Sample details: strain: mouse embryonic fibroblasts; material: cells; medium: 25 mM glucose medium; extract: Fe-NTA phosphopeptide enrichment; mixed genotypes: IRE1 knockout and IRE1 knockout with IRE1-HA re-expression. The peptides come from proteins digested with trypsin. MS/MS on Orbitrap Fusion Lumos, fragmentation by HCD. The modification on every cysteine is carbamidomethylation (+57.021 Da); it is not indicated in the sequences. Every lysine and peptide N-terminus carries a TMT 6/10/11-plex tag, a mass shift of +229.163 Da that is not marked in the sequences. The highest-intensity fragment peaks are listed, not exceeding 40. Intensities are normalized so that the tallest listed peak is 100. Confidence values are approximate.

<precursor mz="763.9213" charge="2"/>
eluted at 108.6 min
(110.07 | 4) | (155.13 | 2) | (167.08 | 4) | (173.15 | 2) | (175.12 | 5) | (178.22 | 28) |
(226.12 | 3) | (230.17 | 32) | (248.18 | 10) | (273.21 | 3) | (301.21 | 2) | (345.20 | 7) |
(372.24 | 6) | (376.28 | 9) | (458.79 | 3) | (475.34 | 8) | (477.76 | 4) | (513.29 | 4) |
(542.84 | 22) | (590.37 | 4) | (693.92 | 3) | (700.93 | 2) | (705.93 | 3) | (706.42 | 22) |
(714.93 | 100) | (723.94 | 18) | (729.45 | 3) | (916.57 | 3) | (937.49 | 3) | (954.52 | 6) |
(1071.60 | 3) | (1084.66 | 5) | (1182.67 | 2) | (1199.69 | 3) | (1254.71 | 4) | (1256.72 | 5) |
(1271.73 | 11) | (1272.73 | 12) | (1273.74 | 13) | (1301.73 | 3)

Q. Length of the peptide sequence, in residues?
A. It has 9 residues.

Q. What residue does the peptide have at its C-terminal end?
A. K (lysine).

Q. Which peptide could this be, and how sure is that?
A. DVS(+79.97)GLRDVK
Assignment confidence: almost certain

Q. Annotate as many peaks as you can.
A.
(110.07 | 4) [?] | (155.13 | 2) [?] | (167.08 | 4) [?] | (173.15 | 2) [?] | (175.12 | 5) [?] | (178.22 | 28) [?] |
(226.12 | 3) [?] | (230.17 | 32) [cleaved tag] | (248.18 | 10) [?] | (273.21 | 3) [?] | (301.21 | 2) [?] | (345.20 | 7) [b1] |
(372.24 | 6) [?] | (376.28 | 9) [y1] | (458.79 | 3) [y6 2+] | (475.34 | 8) [y2] | (477.76 | 4) [b7-H3PO4 2+] | (513.29 | 4) [b3-H3PO4] |
(542.84 | 22) [y8-H3PO4 2+] | (590.37 | 4) [y3] | (693.92 | 3) [?] | (700.93 | 2) [?] | (705.93 | 3) [?] | (706.42 | 22) [?] |
(714.93 | 100) [p-H3PO4 2+] | (723.94 | 18) [?] | (729.45 | 3) [y4-NH3] | (916.57 | 3) [y6] | (937.49 | 3) [?] | (954.52 | 6) [b7-H3PO4] |
(1071.60 | 3) [?] | (1084.66 | 5) [y8-H3PO4] | (1182.67 | 2) [?] | (1199.69 | 3) [?] | (1254.71 | 4) [?] | (1256.72 | 5) [?] |
(1271.73 | 11) [?] | (1272.73 | 12) [?] | (1273.74 | 13) [?] | (1301.73 | 3) [?]

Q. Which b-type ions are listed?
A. b1.

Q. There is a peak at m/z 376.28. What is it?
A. The annotation at m/z 376.28 is y1, which stands for the last residue (K), charge 1+.

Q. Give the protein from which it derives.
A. GTP-binding protein 4 (Gtpbp4, Q99ME9), residues 576 to 584.

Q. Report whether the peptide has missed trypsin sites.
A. It contains 1, located after R6.